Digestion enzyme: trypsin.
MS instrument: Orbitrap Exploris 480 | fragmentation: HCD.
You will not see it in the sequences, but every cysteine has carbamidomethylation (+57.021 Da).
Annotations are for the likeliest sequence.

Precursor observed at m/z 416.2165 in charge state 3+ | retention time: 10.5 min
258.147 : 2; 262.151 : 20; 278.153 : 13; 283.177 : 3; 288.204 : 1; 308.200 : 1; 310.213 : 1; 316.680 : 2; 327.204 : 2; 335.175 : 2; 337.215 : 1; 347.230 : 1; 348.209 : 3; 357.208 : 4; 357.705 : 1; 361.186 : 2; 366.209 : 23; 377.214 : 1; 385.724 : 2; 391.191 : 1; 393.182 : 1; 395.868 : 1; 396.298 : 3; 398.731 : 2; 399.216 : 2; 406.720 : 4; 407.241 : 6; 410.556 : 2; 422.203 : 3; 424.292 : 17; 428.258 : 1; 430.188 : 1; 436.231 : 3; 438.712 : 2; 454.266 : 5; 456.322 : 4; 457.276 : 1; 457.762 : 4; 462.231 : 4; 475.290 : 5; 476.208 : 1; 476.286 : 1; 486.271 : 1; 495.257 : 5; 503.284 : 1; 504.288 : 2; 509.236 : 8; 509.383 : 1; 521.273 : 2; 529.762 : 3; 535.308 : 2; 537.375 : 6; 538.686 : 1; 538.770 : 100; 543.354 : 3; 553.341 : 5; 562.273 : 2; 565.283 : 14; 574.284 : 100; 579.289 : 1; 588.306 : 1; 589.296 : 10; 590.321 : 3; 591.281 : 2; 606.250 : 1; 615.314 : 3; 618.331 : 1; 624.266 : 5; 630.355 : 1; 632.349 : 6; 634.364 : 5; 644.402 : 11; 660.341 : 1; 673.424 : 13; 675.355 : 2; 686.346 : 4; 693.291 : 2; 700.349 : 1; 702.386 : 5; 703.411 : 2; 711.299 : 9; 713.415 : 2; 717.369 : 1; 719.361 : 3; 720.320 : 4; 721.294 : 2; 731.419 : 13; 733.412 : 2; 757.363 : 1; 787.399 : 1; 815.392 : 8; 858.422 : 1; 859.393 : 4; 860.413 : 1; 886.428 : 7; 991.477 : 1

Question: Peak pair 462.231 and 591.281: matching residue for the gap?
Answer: The observed gap, 129.050, agrees with the residue mass of glutamate (E), 129.043.

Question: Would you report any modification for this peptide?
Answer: Negative.

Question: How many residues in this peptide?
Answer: Peptide length = 11 residues.

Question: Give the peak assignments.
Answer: 258.147 [b3], 262.151 [y2], 391.191 [y3], 438.712 [y7++], 462.231 [y4], 486.271 [int(SIRE)], 495.257 [y8++], 529.762 [y9-H2O++], 538.770 [y9++], 565.283 [y10-H2O++], 574.284 [y10++], 591.281 [y5], 720.320 [y6], 858.422 [y7-H2O], 859.393 [y7-NH3]

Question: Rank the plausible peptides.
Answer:
#1 VASIREEAESR (0.99)
Apparently also in the isolation window: VPLKDMK/2 at m/z 415.74, with 278.153 [y2], 310.213 [b3], 393.182 [y3], 521.273 [y4], 634.364 [y5]